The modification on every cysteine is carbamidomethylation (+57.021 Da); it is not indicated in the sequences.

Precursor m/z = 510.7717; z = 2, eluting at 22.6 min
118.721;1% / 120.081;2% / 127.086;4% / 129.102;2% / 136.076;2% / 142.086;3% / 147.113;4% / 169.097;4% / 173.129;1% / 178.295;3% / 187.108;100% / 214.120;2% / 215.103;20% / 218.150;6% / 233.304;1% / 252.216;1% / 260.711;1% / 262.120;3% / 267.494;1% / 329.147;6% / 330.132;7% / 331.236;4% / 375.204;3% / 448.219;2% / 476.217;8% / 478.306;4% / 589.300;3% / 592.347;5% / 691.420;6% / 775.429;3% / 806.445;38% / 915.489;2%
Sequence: DVDVNFLAK
Estimated confidence: very high
Other contenders: none in contention
Error: +0.1 ppm; Cleavages seen: 7 of 8; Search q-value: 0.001; Neutral mass: 1019.529 Da
Fragment matches: 187.108 is a2; 806.445 is y7; 215.103 is b2; 476.217 is DVNF internal; 330.132 is b3; 691.420 is y6; 329.147 is DVN internal; 218.150 is y2; 592.347 is y5; 331.236 is y3; 478.306 is y4; 147.113 is y1; 262.120 is NF internal; 375.204 is NFL internal; 120.081 is imm F; 129.102 is y1-H2O; 214.120 is VN internal

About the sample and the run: The sample derives from Xenopus laevis. Sample conditions: material: egg extract replicating chromatin; fraction: band 06. The protease used was trypsin. Instrument: Orbitrap Fusion Lumos.